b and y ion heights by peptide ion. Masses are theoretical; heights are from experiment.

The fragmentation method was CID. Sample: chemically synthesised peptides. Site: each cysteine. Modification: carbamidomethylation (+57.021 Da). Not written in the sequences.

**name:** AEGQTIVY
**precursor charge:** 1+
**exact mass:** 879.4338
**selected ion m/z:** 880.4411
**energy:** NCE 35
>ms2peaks
MZ 258.108 I 2 ann b3
MZ 386.167 I 11 ann b4
MZ 487.215 I 8 ann b5
MZ 495.281 I 2 ann y4
MZ 600.299 I 73 ann b6
MZ 680.361 I 7 ann y6
MZ 699.367 I 100 ann b7

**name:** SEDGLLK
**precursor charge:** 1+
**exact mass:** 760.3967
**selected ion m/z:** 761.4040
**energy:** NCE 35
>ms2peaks
MZ 260.197 I 21 ann y2
MZ 332.109 I 11 ann b3
MZ 373.281 I 7 ann y3
MZ 389.130 I 12 ann b4
MZ 430.302 I 100 ann y4
MZ 502.214 I 43 ann b5
MZ 545.329 I 90 ann y5
MZ 615.298 I 27 ann b6
MZ 674.372 I 1 ann y6

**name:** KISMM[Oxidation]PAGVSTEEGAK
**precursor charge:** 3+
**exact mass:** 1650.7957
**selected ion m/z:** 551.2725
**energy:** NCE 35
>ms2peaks
MZ 317.656 I 3 ann y6^2
MZ 352.677 I 15 ann b6^2
MZ 361.172 I 26 ann y7^2
MZ 388.196 I 12 ann b7^2
MZ 404.214 I 6 ann y4
MZ 410.706 I 6 ann y8^2
MZ 416.706 I 6 ann b8^2
MZ 439.217 I 12 ann y9^2
MZ 466.241 I 100 ann b9^2
MZ 474.735 I 6 ann y10^2
MZ 509.757 I 44 ann b10^2
MZ 523.262 I 21 ann y11^2
MZ 533.257 I 50 ann y5
MZ 607.294 I 12 ann b5
MZ 624.802 I 12 ann b12^2
MZ 634.304 I 29 ann y6
MZ 662.300 I 6 ann y13^2
MZ 689.323 I 9 ann b13^2
MZ 704.347 I 6 ann b6
MZ 705.816 I 6 ann y14^2
MZ 717.834 I 3 ann b14^2
MZ 721.336 I 97 ann y7
MZ 753.352 I 9 ann b15^2
MZ 762.358 I 6 ann y15^2
MZ 775.384 I 15 ann b7
MZ 820.405 I 3 ann y8
MZ 832.406 I 15 ann b8
MZ 877.426 I 9 ann y9
MZ 931.474 I 15 ann b9

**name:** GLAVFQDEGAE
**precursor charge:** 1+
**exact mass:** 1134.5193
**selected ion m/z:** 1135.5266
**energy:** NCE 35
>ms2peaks
MZ 488.287 I 3 ann b5
MZ 520.189 I 6 ann y5
MZ 616.345 I 10 ann b6
MZ 648.247 I 22 ann y6
MZ 731.372 I 14 ann b7
MZ 795.316 I 35 ann y7
MZ 860.415 I 36 ann b8
MZ 894.384 I 13 ann y8
MZ 917.436 I 22 ann b9
MZ 965.421 I 15 ann y9
MZ 988.473 I 100 ann b10

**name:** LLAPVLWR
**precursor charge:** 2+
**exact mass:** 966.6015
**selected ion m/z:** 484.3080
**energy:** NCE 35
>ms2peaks
MZ 227.175 I 65 ann b2
MZ 298.213 I 48 ann b3
MZ 335.705 I 22 ann y5^2
MZ 361.198 I 5 ann y2
MZ 371.224 I 59 ann y6^2
MZ 427.766 I 3 ann y7^2
MZ 474.282 I 4 ann y3
MZ 573.351 I 1 ann y4
MZ 607.418 I 4 ann b6
MZ 670.404 I 95 ann y5
MZ 741.441 I 100 ann y6
MZ 854.525 I 4 ann y7